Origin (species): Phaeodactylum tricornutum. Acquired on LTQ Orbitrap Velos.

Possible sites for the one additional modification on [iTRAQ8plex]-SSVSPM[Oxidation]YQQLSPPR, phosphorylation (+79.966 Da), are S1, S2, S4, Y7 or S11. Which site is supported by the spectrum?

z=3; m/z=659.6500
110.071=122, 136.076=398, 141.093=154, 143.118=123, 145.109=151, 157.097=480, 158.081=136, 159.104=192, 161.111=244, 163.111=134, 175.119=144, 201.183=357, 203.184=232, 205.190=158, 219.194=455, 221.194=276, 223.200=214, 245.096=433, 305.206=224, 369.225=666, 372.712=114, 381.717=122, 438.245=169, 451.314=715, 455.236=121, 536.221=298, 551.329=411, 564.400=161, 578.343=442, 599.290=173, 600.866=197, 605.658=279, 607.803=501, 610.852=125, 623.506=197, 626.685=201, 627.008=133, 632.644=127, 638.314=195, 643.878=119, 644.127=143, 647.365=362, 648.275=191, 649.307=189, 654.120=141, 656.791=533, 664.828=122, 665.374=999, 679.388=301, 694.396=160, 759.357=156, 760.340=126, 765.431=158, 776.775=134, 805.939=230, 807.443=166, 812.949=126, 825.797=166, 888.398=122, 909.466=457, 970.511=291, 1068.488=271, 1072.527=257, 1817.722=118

A modification at S11 accounts for y(4) at 536.221, y(5) at 649.307 and b(7) at 1072.527, whereas one at Y7 does not. What is seen for y(10)(2+) at 656.791, b(4) at 665.374 and b(6) at 909.466 fits S11 and does not fit S4. Agreement with y(10)(2+) at 656.791, b(4) at 665.374 and b(6) at 909.466 is found for S11 but not for S2. Site assignment: S11 ([iTRAQ8plex]-SSVSPM[Oxidation]YQQLS[Phospho]PPR).

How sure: fairly high, 90%
Next best: [iTRAQ8plex]-SSVSP[Oxidation]MYQQLS[Phospho]PPR (very low, 10%)
Ions assigned for the first candidate:
136.076 imm Y
175.119 y(1)
245.096 internal PM[Oxidation]
369.225 y(3)
438.245 y(4)-98
536.221 y(4)
551.329 y(5)-98
578.343 b(3)
607.803 y(10)-98(2+)
638.314 precursor-64(3+)
647.365 b(4)-18
648.275 y(10)-17(2+)
649.307 y(5)
656.791 y(10)(2+)
665.374 b(4)
679.388 y(6)-98
759.357 y(6)-18
760.340 y(6)-17
807.443 y(7)-98
888.398 y(7)-17
909.466 b(6)
970.511 y(8)-98
1068.488 y(8)
1072.527 b(7)